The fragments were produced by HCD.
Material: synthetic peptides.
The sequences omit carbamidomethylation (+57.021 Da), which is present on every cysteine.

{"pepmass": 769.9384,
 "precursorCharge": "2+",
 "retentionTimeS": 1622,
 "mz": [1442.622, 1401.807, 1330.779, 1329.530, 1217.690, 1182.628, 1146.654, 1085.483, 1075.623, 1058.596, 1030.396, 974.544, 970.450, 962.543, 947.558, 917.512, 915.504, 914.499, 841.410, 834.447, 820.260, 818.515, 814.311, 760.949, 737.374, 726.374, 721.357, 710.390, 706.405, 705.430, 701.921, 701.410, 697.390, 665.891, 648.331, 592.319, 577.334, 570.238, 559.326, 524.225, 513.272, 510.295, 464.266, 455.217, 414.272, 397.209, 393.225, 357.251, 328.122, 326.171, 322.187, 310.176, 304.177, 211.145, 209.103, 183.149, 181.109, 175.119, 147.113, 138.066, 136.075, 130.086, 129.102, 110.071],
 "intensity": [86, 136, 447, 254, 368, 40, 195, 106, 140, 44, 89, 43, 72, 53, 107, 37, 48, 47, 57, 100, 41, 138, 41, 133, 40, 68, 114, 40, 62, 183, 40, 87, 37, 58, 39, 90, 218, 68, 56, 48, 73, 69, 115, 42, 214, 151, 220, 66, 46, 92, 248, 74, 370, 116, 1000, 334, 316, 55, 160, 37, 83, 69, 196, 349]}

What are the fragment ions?
147.113 -> y1, 357.251 -> y3, 414.272 -> y4, 577.334 -> y5, 705.430 -> y6, 818.515 -> y7, 947.558 -> y8, 1075.623 -> y9, 1146.654 -> y10, 1217.690 -> y11, 1330.779 -> y12, 665.891 -> y12++, 1401.807 -> y13, 701.410 -> y13++, 209.103 -> b2, 322.187 -> b3, 393.225 -> b4, 464.266 -> b5, 592.319 -> b6, 721.357 -> b7, 834.447 -> b8, 962.543 -> b9, 1182.628 -> b11, 129.102 -> y1-H2O, 130.086 -> y1-NH3, 1058.596 -> y9-NH3, 304.177 -> b3-H2O, 181.109 -> a2, 183.149 -> internal PL-CO, 211.145 -> internal PL, 110.071 -> imm(H), 136.075 -> imm(Y)

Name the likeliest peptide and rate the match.
HALAAQEIKYGPLK, 99%

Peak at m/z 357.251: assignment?
m/z 357.251 is labelled y3, which refers to the last 3 residues (PLK), charge 1+.